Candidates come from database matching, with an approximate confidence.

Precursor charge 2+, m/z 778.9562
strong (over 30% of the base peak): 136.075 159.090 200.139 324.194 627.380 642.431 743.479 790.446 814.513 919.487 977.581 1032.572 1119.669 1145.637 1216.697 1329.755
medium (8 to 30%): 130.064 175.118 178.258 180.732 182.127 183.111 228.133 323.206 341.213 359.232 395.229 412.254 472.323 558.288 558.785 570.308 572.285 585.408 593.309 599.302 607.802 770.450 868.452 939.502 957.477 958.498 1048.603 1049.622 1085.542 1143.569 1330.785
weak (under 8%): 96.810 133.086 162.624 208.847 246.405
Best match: QVLAILEYPEILR
Match confidence: firm
PTMs: none
Chemical formula: C73H121N17O20
Calculated mass: 1555.8974 Da
Mass error: +0.3 ppm
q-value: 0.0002
Precursor neutral mass: 1555.898 Da
Order not fixed by the main ion series: Q1-V2, P9-L12
Fragment annotation:
136.075,imm Y
175.118,y1
200.139,a2
228.133,b2
323.206,b3-H2O
324.194,b3-NH3
341.213,b3
395.229,b4-NH3
412.254,b4
627.380,y5
770.450,precursor-NH3²⁺
790.446,y6
919.487,y7
1032.572,y8
1145.637,y9
1216.697,y10
1329.755,y11

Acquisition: Yeast (Saccharomyces cerevisiae) strains expressing HA-tagged Tom40 or a Tom40-18 variant were compared with a pdr5-deletion strain carrying the empty p426-ADH vector, four replicates each. The design likely probes proteins associated with the mitochondrial outer membrane translocase Tom40. The protein sample was treated with trypsin for digestion. The experiment used HCD for fragmentation.